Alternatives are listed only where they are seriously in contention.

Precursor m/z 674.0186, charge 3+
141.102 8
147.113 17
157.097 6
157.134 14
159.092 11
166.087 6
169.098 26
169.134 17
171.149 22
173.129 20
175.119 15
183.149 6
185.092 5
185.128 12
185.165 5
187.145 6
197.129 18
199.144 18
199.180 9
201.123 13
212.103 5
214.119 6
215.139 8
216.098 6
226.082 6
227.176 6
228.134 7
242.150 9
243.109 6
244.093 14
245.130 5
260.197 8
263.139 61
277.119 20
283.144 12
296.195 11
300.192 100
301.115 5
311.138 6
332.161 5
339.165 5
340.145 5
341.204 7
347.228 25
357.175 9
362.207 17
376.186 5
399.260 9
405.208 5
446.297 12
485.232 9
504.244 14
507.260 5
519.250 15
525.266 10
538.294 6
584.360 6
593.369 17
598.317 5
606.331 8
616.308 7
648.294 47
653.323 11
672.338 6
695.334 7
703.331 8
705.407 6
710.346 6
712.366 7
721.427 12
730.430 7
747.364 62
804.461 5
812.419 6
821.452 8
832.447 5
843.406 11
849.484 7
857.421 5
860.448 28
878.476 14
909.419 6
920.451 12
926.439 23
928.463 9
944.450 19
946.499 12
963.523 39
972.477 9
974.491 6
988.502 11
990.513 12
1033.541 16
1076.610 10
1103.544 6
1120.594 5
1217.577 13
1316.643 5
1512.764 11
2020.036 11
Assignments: 147.113 -> y1, 260.197 -> y2, 347.228 -> y3, 446.297 -> y4, 593.369 -> y5, 721.427 -> y6, 849.484 -> y7, 963.523 -> y8, 1076.610 -> y9, 832.447 -> y14²⁺, 185.128 -> b2, 242.150 -> b3, 357.175 -> b4, 485.232 -> b5, 598.317 -> b6, 712.366 -> b7, 843.406 -> b8, 944.450 -> b9, 215.139 -> y4-NH3²⁺, 946.499 -> y8-NH3, 339.165 -> b4-H2O, 695.334 -> b7-NH3, 926.439 -> b9-H2O, 157.134 -> a2, 244.093 -> internal-AGD, 300.192 -> internal-VSL, 301.115 -> internal-GDQ
Top candidate: LAGDQLNMTINQQFVSLK 0.90
Mods: none; Calculated mass: 2019.0459 Da; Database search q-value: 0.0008; Protein match: Uncharacterized protein (NEMVEDRAFT_v1g241481, A7RY46); Position in protein: 57-74; Organism: Nematostella vectensis

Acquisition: Sample from Nematostella vectensis. Proteins were subjected to digestion with trypsin. MS/MS acquired on Q Exactive. These are deconvoluted peaks, so an ion of higher charge, the precursor included, can appear at its 1+ m/z.